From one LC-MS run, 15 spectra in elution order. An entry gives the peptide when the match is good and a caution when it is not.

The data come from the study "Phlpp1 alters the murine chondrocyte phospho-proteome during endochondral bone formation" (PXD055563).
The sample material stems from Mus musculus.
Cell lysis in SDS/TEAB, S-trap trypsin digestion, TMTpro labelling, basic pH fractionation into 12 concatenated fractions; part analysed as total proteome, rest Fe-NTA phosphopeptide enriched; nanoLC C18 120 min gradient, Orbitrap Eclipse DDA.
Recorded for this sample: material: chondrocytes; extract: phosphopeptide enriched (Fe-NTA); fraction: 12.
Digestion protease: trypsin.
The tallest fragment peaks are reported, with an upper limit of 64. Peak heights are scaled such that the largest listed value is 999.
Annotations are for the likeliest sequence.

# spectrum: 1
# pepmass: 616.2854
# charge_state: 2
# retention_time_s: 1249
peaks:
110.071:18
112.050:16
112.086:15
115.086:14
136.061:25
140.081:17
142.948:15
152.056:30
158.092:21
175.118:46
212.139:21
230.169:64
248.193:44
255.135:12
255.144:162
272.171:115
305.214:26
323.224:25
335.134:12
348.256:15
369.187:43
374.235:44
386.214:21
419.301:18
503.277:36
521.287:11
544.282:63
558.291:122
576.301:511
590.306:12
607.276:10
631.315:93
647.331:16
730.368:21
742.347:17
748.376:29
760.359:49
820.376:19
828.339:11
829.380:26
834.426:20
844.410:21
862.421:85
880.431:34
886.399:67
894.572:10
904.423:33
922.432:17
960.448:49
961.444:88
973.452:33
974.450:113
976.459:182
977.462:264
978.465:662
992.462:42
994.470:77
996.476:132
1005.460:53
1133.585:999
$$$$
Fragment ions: 175.118 -> y1; 272.171 -> y2; 386.214 -> y3; 544.282 -> y5; 631.315 -> y6; 760.359 -> y7; 158.092 -> y1-NH3; 255.144 -> y2-NH3; 369.187 -> y3-NH3; 742.347 -> y7-H2O; 503.277 -> b2-H3PO4; 590.306 -> b3-H3PO4; 647.331 -> b4-H3PO4; 748.376 -> b5-H3PO4; 828.339 -> b5-H2O; 862.421 -> b6-H3PO4; 607.276 -> parent-H2O++; 112.086 -> imm R-NH3; 305.214 -> intact tag
Proposed sequence: [+304.2071]-S[+79.9663]ESGTNPR, confident, 98%
Molecular formula: C40[13C]7H80N13[15N]2O21P | Calculated monoisotopic mass: 1230.5566 Da | Error: -0.3 ppm | Observed mass: 1230.556 Da | Residues whose order the peaks leave open: G4-T5

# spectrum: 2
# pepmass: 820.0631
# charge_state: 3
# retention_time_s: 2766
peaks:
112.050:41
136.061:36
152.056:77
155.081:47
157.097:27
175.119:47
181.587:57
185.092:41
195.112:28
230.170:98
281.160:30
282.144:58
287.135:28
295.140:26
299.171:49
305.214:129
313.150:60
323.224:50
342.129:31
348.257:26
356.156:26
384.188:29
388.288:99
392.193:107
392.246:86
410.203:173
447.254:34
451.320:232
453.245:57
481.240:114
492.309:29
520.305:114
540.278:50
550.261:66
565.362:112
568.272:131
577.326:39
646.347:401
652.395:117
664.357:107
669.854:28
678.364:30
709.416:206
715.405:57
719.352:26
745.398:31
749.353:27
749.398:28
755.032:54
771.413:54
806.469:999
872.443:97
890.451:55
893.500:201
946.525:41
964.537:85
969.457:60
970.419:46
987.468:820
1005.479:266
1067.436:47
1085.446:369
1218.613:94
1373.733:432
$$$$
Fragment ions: 451.320 -> y1; 565.362 -> y2; 652.395 -> y3; 709.416 -> y4; 806.469 -> y5; 893.500 -> y6; 447.254 -> y6++; 964.537 -> y7; 1373.733 -> y11; 392.246 -> b1; 520.305 -> b2; 577.326 -> b3; 970.419 -> b6; 1085.446 -> b7; 946.525 -> y7-H2O; 678.364 -> y11-H2O++; 646.347 -> b4-H3PO4; 872.443 -> b6-H3PO4; 987.468 -> b7-H3PO4; 1067.436 -> b7-H2O; 492.309 -> a2; 155.081 -> internal PG; 157.097 -> internal PS-CO; 185.092 -> internal PS; 195.112 -> internal PP; 282.144 -> internal PPS; 287.135 -> internal SQA; 295.140 -> internal PSQ-H2O; 313.150 -> internal PSQ; 342.129 -> internal PED; 356.156 -> internal PGSN; 384.188 -> internal PSQA; 410.203 -> internal PPSQ; 481.240 -> internal PPSQA; 568.272 -> internal PPSQAS; 305.214 -> intact tag
Proposed sequence: [+304.2071]-SQGS[+79.9663]PEDPPSQASPGSNK[+304.2071], probable, 95% or [+304.2071]-SQGSPEDPPS[+79.9663]QASPGSNK[+304.2071], unlikely, 5%
The doubt is over which residue is modified.
Molecular formula: C87[13C]14H163N24[15N]4O40P | Calculated monoisotopic mass: 2457.1670 Da | Error: +0.2 ppm | Observed mass: 2457.167 Da | Residues whose order the peaks leave open: S4-E6, P8-Q11

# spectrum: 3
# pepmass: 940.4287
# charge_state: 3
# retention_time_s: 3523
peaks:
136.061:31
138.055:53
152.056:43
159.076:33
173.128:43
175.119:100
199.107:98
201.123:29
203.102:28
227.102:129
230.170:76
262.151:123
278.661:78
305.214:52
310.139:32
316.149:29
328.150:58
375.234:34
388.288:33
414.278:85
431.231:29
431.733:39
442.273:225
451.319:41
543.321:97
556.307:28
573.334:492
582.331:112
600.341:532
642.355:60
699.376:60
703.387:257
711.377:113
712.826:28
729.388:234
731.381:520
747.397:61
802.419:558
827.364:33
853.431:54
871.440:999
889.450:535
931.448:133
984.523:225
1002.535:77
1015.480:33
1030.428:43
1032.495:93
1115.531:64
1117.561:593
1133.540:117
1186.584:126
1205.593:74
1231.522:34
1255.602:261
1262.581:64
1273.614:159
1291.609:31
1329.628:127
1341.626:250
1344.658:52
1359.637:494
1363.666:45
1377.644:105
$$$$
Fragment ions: 175.119 -> y1; 262.151 -> y2; 375.234 -> y3; 573.334 -> y5; 827.364 -> y7; 1231.522 -> y11; 442.273 -> b1; 543.321 -> b2; 600.341 -> b3; 731.381 -> b4; 802.419 -> b5; 889.450 -> b6; 1002.535 -> b7; 1117.561 -> b8; 556.307 -> y5-NH3; 642.355 -> y6-H3PO4; 729.388 -> y7-H3PO4; 931.448 -> y9-H3PO4; 1032.495 -> y10-H3PO4; 1133.540 -> y11-H3PO4; 1262.581 -> y12-H3PO4; 1359.637 -> y13-H3PO4; 582.331 -> b3-H2O; 871.440 -> b6-H2O; 984.523 -> b7-H2O; 1186.584 -> b9-H2O; 1273.614 -> b10-H2O; 1344.658 -> b11-H2O; 414.278 -> a1; 703.387 -> a4; 159.076 -> internal TG; 173.128 -> internal SI-CO; 199.107 -> internal PT; 201.123 -> internal SI; 203.102 -> internal TT; 227.102 -> internal PE; 310.139 -> internal PET-H2O; 316.149 -> internal SID; 328.150 -> internal PET; 305.214 -> intact tag
Proposed sequence: [+304.2071]-HTGMASIDSSAPETTSDSS[+79.9663]PTLSR, probable, 95%
Molecular formula: C105[13C]7H185N30[15N]2O48PS | Calculated monoisotopic mass: 2818.2653 Da | Error: -0.4 ppm | Observed mass: 2818.264 Da | Residues whose order the peaks leave open: S9-E13, T14-D17, S18-S19, P20-T21

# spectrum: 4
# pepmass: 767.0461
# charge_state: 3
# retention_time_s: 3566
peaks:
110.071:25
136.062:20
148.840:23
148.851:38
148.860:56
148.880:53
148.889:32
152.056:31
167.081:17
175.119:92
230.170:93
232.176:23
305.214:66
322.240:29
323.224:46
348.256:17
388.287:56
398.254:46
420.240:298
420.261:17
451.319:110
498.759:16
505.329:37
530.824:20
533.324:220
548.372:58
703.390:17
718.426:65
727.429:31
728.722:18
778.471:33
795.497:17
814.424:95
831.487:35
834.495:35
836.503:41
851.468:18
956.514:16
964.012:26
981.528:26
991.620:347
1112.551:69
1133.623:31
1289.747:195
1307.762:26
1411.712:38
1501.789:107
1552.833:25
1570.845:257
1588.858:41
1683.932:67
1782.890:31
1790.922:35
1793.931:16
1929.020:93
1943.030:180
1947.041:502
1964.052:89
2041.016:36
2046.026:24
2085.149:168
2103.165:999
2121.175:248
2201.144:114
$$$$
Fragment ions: 175.119 -> y1; 795.497 -> y4; 398.254 -> y4++; 991.620 -> y6; 420.240 -> b1; 533.324 -> b2; 778.471 -> y4-NH3; 530.824 -> y7-H3PO4++; 1289.747 -> y9-H3PO4; 814.424 -> b5-H3PO4; 505.329 -> a2; 305.214 -> intact tag
Proposed sequence: [+304.2071]-DIPS[+79.9663]DTQS[+79.9663]PVSTK[+304.2071]R, probable, 95%
Molecular formula: C79[13C]14H159N21[15N]4O37P2 | Calculated monoisotopic mass: 2298.1155 Da | Error: +0.4 ppm | Observed mass: 2298.116 Da | Residues whose order the peaks leave open: P3-S8, P9-V10, S11-K13

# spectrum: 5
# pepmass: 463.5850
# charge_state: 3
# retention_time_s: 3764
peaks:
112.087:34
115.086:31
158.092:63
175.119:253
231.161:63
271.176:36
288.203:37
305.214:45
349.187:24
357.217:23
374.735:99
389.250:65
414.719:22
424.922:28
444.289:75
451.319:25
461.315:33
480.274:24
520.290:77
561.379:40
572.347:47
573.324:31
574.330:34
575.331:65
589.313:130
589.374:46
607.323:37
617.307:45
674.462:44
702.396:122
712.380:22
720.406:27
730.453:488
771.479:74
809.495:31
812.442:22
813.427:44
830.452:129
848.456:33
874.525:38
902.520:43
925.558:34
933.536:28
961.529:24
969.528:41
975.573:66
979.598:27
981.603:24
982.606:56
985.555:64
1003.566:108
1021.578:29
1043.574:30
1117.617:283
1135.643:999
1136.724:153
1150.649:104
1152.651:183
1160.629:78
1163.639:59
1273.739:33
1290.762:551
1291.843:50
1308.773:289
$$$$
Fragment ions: 175.119 -> y1; 288.203 -> y2; 389.250 -> y3; 520.290 -> y4; 461.315 -> b1; 231.161 -> b1++; 589.374 -> b2; 158.092 -> y1-NH3; 271.176 -> y2-NH3; 589.313 -> y5-H3PO4; 702.396 -> y6-H3PO4; 830.452 -> y7-H3PO4; 572.347 -> b2-NH3; 771.479 -> b4-H3PO4; 902.520 -> b5-H3PO4; 1003.566 -> b6-H3PO4; 561.379 -> a2; 674.462 -> a3; 112.087 -> imm R-NH3; 305.214 -> intact tag
Proposed sequence: [+304.2071]-RQLS[+79.9663]MTLR, confident, 99%
Molecular formula: C49[13C]7H103N16[15N]2O18PS | Calculated monoisotopic mass: 1387.7332 Da | Error: +0.0 ppm | Observed mass: 1387.733 Da | Residues whose order the peaks leave open: L3-S4

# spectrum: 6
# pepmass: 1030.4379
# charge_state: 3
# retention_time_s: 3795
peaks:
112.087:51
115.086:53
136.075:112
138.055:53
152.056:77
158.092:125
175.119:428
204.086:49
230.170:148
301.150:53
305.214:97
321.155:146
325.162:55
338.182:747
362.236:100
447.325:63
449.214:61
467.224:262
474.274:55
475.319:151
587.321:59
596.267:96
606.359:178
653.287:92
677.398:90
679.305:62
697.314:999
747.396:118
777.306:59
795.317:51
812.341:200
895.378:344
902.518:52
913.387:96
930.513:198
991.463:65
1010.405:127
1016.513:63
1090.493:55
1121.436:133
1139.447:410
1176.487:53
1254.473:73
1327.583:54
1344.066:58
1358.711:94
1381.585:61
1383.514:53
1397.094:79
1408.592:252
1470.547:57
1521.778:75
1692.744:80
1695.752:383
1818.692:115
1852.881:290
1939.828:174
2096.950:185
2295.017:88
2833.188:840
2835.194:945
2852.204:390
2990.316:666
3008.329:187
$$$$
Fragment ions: 175.119 -> y1; 338.182 -> y2; 467.224 -> y3; 596.267 -> y4; 697.314 -> y5; 812.341 -> y6; 362.236 -> b1; 475.319 -> b2; 606.359 -> b3; 677.398 -> b4; 474.274 -> b7++; 587.321 -> b9++; 1358.711 -> b11; 1521.778 -> b12; 1852.881 -> b15; 991.463 -> b16++; 2096.950 -> b17; 158.092 -> y1-NH3; 321.155 -> y2-NH3; 449.214 -> y3-H2O; 679.305 -> y5-H2O; 795.317 -> y6-NH3; 895.378 -> y7-H3PO4; 1010.405 -> y8-H3PO4; 1139.447 -> y9-H3PO4; 1254.473 -> y10-H3PO4; 1383.514 -> y11-H3PO4; 1470.547 -> y12-H3PO4; 1818.692 -> y15-H3PO4; 930.513 -> b7-NH3; 1090.493 -> b18-H3PO4++; 2295.017 -> b19-H3PO4; 1327.583 -> b22-H3PO4++; 447.325 -> a2; 112.087 -> imm R-NH3; 136.075 -> imm Y; 305.214 -> intact tag
Proposed sequence: [+304.2071]-GLMAGGRPEGQYSEDEDT[+79.9663]DTEEYR, confident, 99%
Molecular formula: C118[13C]7H191N32[15N]2O53PS | Calculated monoisotopic mass: 3088.2930 Da | Error: -0.4 ppm | Observed mass: 3088.292 Da | Residues whose order the peaks leave open: G5-R7, P8-E9, G10-Q11, S13-D15

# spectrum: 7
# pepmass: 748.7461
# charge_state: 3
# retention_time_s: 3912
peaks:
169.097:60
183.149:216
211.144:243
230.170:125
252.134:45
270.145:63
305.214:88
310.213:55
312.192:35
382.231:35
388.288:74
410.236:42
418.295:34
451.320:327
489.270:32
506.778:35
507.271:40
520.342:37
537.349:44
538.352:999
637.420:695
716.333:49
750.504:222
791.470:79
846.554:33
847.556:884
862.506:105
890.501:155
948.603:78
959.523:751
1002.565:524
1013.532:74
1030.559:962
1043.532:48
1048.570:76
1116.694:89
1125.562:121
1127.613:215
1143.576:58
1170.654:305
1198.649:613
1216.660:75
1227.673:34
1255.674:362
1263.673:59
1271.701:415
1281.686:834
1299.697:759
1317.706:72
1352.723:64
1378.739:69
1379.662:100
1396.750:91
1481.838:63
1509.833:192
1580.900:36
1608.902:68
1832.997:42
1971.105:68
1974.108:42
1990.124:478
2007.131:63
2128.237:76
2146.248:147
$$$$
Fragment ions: 451.320 -> y1; 538.352 -> y2; 637.420 -> y3; 750.504 -> y4; 847.556 -> y5; 948.603 -> y6; 1116.694 -> y8; 410.236 -> b4++; 890.501 -> b5; 520.342 -> y2-H2O; 959.523 -> b6-H3PO4; 1030.559 -> b7-H3PO4; 1127.613 -> b8-H3PO4; 1198.649 -> b9-H3PO4; 1299.697 -> b10-H3PO4; 1379.662 -> b10-H2O; 1396.750 -> b11-H3PO4; 1509.833 -> b12-H3PO4; 1608.902 -> b13-H3PO4; 862.506 -> a5; 169.097 -> internal AP; 183.149 -> internal PL-CO; 211.144 -> internal PL; 252.134 -> internal PAT-H2O; 270.145 -> internal PAT; 310.213 -> internal PLV; 312.192 -> internal TPL; 305.214 -> intact tag
Proposed sequence: [+304.2071]-REQTAS[+79.9663]APATPLVSK[+304.2071], probable, 90% or [+304.2071]-REQTASAPAT[+79.9663]PLVSK[+304.2071], unlikely, 5%
The doubt is over which residue is modified.
Molecular formula: C82[13C]14H165N22[15N]4O32P | Calculated monoisotopic mass: 2243.2172 Da | Error: -0.3 ppm | Observed mass: 2243.216 Da | Residues whose order the peaks leave open: R1-T4, S6-A7, P8-A9

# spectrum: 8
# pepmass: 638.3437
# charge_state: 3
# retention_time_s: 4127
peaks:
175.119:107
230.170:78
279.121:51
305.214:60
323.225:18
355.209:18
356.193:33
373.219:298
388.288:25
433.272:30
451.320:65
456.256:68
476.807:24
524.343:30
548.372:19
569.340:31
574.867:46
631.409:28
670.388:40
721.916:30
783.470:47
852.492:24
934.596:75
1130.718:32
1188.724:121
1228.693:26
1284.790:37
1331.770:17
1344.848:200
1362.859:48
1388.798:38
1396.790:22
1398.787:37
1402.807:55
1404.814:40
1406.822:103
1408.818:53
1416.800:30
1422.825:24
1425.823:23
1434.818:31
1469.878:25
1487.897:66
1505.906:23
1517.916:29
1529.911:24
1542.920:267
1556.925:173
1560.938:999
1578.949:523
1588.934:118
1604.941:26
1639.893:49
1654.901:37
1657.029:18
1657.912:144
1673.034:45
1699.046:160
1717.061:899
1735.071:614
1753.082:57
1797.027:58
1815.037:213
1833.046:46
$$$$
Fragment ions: 175.119 -> y1; 373.219 -> y3; 433.272 -> b1; 355.209 -> y3-H2O; 356.193 -> y3-NH3; 456.256 -> y4-H3PO4; 569.340 -> y5-H3PO4; 670.388 -> y6-H3PO4; 783.470 -> y7-H3PO4; 934.596 -> b3-H3PO4; 524.343 -> b4-H3PO4++; 1228.693 -> b5-H2O; 574.867 -> b5-H3PO4++; 631.409 -> b6-H3PO4++; 721.916 -> b7-H3PO4++; 305.214 -> intact tag
Proposed sequence: [+304.2071]-QK[+304.2071]S[+79.9663]LTLT[+79.9663]PTR, probable, 90%
Molecular formula: C65[13C]14H141N17[15N]4O28P2 | Calculated monoisotopic mass: 1912.0081 Da | Error: +0.6 ppm | Observed mass: 1912.009 Da | Residues whose order the peaks leave open: K2-T7, P8-T9

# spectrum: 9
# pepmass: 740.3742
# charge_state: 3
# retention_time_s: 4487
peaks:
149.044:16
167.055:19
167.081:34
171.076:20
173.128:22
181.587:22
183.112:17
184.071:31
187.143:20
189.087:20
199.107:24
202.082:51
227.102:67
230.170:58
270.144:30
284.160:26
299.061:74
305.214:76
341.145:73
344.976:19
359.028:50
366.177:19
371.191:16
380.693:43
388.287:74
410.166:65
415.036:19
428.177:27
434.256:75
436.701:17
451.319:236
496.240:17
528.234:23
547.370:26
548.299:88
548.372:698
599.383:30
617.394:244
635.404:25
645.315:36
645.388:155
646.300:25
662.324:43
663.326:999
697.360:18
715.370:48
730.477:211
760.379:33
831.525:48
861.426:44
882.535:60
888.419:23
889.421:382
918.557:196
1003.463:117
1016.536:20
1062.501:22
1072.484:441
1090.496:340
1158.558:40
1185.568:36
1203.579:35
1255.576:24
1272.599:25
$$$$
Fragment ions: 451.319 -> y1; 548.372 -> y2; 715.370 -> y3; 1016.536 -> y6; 434.256 -> b1; 548.299 -> b2; 663.326 -> b3; 760.379 -> b4; 889.421 -> b5; 1003.463 -> b6; 1090.496 -> b7; 1203.579 -> b8; 617.394 -> y3-H3PO4; 697.360 -> y3-H2O; 730.477 -> y4-H3PO4; 831.525 -> y5-H3PO4; 918.557 -> y6-H3PO4; 645.315 -> b3-H2O; 646.300 -> b3-NH3; 1072.484 -> b7-H2O; 1185.568 -> b8-H2O; 1272.599 -> b9-H2O; 861.426 -> a5; 1062.501 -> a7; 171.076 -> internal ST-H2O; 184.071 -> internal NS-H2O; 189.087 -> internal ST; 199.107 -> internal PE-CO; 202.082 -> internal NS; 227.102 -> internal PE; 341.145 -> internal PEN; 428.177 -> internal PENS; 305.214 -> intact tag
Proposed sequence: [+304.2071]-ENDPENSLSTLS[+79.9663]PK[+304.2071], confident, 99%
Molecular formula: C79[13C]14H154N19[15N]4O36P | Calculated monoisotopic mass: 2218.1016 Da | Error: -0.4 ppm | Observed mass: 2218.101 Da | Residues whose order the peaks leave open: S9-L11

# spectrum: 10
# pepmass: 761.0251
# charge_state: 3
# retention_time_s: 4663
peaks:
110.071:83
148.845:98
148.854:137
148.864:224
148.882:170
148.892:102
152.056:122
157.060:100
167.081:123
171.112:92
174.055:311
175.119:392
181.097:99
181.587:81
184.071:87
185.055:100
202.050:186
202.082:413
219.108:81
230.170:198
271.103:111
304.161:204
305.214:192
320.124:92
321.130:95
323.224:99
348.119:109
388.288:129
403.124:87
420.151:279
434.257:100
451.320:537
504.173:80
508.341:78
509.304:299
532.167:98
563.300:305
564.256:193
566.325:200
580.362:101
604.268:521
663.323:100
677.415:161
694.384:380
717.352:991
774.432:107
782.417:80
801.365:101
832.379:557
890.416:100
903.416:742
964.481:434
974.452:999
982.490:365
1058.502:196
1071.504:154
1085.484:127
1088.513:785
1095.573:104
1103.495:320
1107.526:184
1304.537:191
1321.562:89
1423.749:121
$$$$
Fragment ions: 175.119 -> y1; 564.256 -> y6; 663.323 -> y7; 509.304 -> b2; 566.325 -> b3; 694.384 -> b4; 982.490 -> b7; 1095.573 -> b8; 890.416 -> y10-H3PO4; 1088.513 -> y12-H3PO4; 964.481 -> b7-H2O; 184.071 -> internal GSG-H2O; 202.082 -> internal GSG; 305.214 -> intact tag
Proposed sequence: [+304.2071]-GFGQSNSLPTASS[+79.9663]VGSGMGR, possible, 50% or [+304.2071]-GFGQSNSLPTAS[+79.9663]SVGSGMGR, unlikely, 35% or none of these, unlikely, 15%
The doubt is over which residue is modified.
Observed mass: 2280.053 Da

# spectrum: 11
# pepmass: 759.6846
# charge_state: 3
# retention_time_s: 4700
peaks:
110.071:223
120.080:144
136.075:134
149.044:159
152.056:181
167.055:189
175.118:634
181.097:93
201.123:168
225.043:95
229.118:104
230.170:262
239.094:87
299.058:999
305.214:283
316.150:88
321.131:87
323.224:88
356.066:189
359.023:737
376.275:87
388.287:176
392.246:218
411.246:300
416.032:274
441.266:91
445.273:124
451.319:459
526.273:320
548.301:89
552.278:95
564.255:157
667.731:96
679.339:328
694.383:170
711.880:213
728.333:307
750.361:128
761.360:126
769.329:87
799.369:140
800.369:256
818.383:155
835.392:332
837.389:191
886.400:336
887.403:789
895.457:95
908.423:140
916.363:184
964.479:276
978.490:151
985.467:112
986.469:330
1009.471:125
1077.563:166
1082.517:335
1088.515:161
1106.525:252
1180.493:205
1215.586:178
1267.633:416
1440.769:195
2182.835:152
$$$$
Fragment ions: 175.118 -> y1; 411.246 -> y3; 526.273 -> y4; 728.333 -> y6; 799.369 -> y7; 886.400 -> y8; 985.467 -> y9; 392.246 -> b1; 548.301 -> b3-H3PO4; 679.339 -> b4-H3PO4; 316.150 -> internal SID; 110.071 -> imm H; 305.214 -> intact tag
Proposed sequence: [+304.2071]-SS[+79.9663]SMSSIDLVSASDDVHR, unlikely, 35% or [+304.2071]-SSS[+79.9663]MSSIDLVSASDDVHR, unlikely, 35% or [+304.2071]-SSSMS[+79.9663]SIDLVSASDDVHR, unlikely, 20% or [+304.2071]-SSSMSS[+79.9663]IDLVSASDDVHR, unlikely, 10%
The doubt is over which residue is modified.
Observed mass: 2276.032 Da

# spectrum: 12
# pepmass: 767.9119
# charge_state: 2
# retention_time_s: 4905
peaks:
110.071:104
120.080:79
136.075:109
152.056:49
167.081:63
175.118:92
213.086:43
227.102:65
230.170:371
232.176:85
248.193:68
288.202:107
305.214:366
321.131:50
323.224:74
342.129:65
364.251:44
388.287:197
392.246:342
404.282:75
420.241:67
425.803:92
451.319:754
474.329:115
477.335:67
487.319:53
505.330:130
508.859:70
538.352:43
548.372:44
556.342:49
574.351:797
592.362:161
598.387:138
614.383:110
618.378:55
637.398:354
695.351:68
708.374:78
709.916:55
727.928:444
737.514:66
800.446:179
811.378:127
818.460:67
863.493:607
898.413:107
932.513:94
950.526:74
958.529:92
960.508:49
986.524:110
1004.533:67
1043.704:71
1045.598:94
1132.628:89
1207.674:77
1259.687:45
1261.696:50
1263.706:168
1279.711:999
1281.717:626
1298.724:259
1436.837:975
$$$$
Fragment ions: 451.319 -> y1; 637.398 -> y2; 863.493 -> y4; 392.246 -> b1; 505.330 -> b2; 932.513 -> y5-H3PO4; 1045.598 -> y6-H3PO4; 487.319 -> b2-H2O; 574.351 -> b3-H3PO4; 800.446 -> b5-H3PO4; 986.524 -> b6-H3PO4; 364.251 -> a1; 477.335 -> a2; 305.214 -> intact tag
Proposed sequence: [+304.2071]-SIS[+79.9663]PEWK[+304.2071], confident, 99%
Molecular formula: C55[13C]14H110N11[15N]4O21P | Calculated monoisotopic mass: 1533.8089 Da | Error: +0.2 ppm | Observed mass: 1533.809 Da | Residues whose order the peaks leave open: P4-E5

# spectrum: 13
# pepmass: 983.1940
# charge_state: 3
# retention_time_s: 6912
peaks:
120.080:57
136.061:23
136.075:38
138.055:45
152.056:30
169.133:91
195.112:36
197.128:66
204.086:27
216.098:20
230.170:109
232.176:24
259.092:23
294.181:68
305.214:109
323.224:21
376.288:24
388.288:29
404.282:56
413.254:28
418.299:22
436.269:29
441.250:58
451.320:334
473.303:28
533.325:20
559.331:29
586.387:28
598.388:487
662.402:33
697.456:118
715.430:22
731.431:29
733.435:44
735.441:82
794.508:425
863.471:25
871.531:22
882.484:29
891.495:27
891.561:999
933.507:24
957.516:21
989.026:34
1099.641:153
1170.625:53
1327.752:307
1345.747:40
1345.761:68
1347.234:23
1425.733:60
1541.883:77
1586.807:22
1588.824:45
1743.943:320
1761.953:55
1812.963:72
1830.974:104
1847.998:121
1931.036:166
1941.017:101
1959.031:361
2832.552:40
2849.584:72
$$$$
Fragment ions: 451.320 -> y1; 598.388 -> y2; 697.456 -> y3; 794.508 -> y4; 891.561 -> y5; 404.282 -> b1; 1425.733 -> b9; 473.303 -> b2-H3PO4; 586.387 -> b3-H3PO4; 715.430 -> b4-H3PO4; 871.531 -> b5-H3PO4; 436.269 -> b5-H3PO4++; 1099.641 -> b7-H3PO4; 1327.752 -> b9-H3PO4; 1541.883 -> b11-H3PO4; 1743.943 -> b13-H3PO4; 1830.974 -> b14-H3PO4; 1959.031 -> b15-H3PO4; 376.288 -> a1; 169.133 -> internal PV-CO; 195.112 -> internal PP; 197.128 -> internal PV; 216.098 -> internal SQ; 294.181 -> internal PPV; 441.250 -> internal PPVF; 120.080 -> imm F; 305.214 -> intact tag
Proposed sequence: [+304.2071]-VS[+79.9663]LERLDLDLTSDSQPPVFK[+304.2071], probable, 95%
Molecular formula: C116[13C]14H214N27[15N]4O43P | Calculated monoisotopic mass: 2946.5601 Da | Error: +0.0 ppm | Observed mass: 2946.560 Da | Residues whose order the peaks leave open: S2-D9, L10-Q15

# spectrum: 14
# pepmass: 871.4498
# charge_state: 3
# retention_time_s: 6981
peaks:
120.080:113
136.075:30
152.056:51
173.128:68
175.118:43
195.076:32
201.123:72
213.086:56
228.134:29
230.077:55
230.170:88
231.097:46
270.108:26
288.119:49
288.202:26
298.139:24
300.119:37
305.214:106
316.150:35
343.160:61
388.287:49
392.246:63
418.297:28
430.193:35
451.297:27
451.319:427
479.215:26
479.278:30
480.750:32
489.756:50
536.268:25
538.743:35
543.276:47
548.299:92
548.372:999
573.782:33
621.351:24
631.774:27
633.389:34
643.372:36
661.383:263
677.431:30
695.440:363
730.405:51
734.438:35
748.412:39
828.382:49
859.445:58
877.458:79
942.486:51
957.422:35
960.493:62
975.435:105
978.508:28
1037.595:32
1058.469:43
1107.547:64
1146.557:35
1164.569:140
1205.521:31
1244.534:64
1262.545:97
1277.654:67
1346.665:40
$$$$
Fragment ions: 451.319 -> y1; 548.372 -> y2; 695.440 -> y3; 1037.595 -> y6; 392.246 -> b1; 479.278 -> b2; 975.435 -> b6; 1205.521 -> b8; 1262.545 -> b9; 677.431 -> y3-H2O; 548.299 -> b3-H3PO4; 661.383 -> b4-H3PO4; 748.412 -> b5-H3PO4; 828.382 -> b5-H2O; 877.458 -> b6-H3PO4; 957.422 -> b6-H2O; 978.508 -> b7-H3PO4; 1058.469 -> b7-H2O; 1107.547 -> b8-H3PO4; 1164.569 -> b9-H3PO4; 1244.534 -> b9-H2O; 1277.654 -> b10-H3PO4; 173.128 -> internal IS-CO; 201.123 -> internal IS; 213.086 -> internal ET-H2O; 228.134 -> internal NI; 230.077 -> internal DN; 231.097 -> internal ET; 270.108 -> internal TEG-H2O; 288.119 -> internal TEG; 298.139 -> internal SLD-H2O; 316.150 -> internal SLD; 343.160 -> internal LDN; 430.193 -> internal SLDN; 120.080 -> imm F; 305.214 -> intact tag
Proposed sequence: [+304.2071]-SSS[+79.9663]ISETEGLSLDNIFPK[+304.2071], probable, 95%
Molecular formula: C99[13C]14H185N22[15N]4O41P | Calculated monoisotopic mass: 2611.3279 Da | Error: -0.1 ppm | Observed mass: 2611.328 Da | Residues whose order the peaks leave open: S3-E6, T7-E8, L10-L12, D13-I15

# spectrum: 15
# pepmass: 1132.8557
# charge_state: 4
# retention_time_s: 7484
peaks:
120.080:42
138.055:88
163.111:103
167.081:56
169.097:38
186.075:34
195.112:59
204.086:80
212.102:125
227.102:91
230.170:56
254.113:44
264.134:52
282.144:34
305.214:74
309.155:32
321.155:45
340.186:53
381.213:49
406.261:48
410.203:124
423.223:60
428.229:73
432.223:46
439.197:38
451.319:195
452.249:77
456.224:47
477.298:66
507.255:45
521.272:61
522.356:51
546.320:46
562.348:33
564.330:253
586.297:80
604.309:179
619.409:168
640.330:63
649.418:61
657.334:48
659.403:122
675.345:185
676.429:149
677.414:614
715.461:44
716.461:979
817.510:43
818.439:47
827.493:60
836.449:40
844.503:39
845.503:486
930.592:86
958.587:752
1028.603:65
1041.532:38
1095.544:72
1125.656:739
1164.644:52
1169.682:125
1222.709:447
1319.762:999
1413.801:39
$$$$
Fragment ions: 451.319 -> y1; 522.356 -> y2; 619.409 -> y3; 716.461 -> y4; 1028.603 -> y7; 1125.656 -> y8; 1222.709 -> y9; 1319.762 -> y10; 406.261 -> b1; 477.298 -> b2; 564.330 -> b3; 677.414 -> b4; 845.503 -> b6; 958.587 -> b7; 1169.682 -> b9; 1413.801 -> b11; 546.320 -> b3-H2O; 659.403 -> b4-H2O; 827.493 -> b6-H2O; 649.418 -> a4; 817.510 -> a6; 930.592 -> a7; 169.097 -> internal PA; 195.112 -> internal PP; 212.102 -> internal PN; 227.102 -> internal PE; 264.134 -> internal PPS-H2O; 282.144 -> internal PPS; 309.155 -> internal PNP; 340.186 -> internal PEL; 381.213 -> internal PPSV; 410.203 -> internal PPSQ; 452.249 -> internal PPSVA; 456.224 -> internal PNPF; 507.255 -> internal PPPSQ; 604.309 -> internal PPPPSQ; 120.080 -> imm F; 305.214 -> intact tag
Proposed sequence: [+304.2071]-TASLPAIPNPFPELTGAAPGS[+79.9663]PPSVAPSSLPPPPSQPPAK[+304.2071], possible, 50% or [+304.2071]-TASLPAIPNPFPELTGAAPGSPPS[+79.9663]VAPSSLPPPPSQPPAK[+304.2071], unlikely, 10% or [+304.2071]-TASLPAIPNPFPELTGAAPGSPPSVAPS[+79.9663]SLPPPPSQPPAK[+304.2071], unlikely, 10% or [+304.2071]-TASLPAIPNPFPELTGAAPGSPPSVAPSS[+79.9663]LPPPPSQPPAK[+304.2071], unlikely, 10% or none of these, unlikely, 20%
The doubt is over which residue is modified.
Observed mass: 4527.394 Da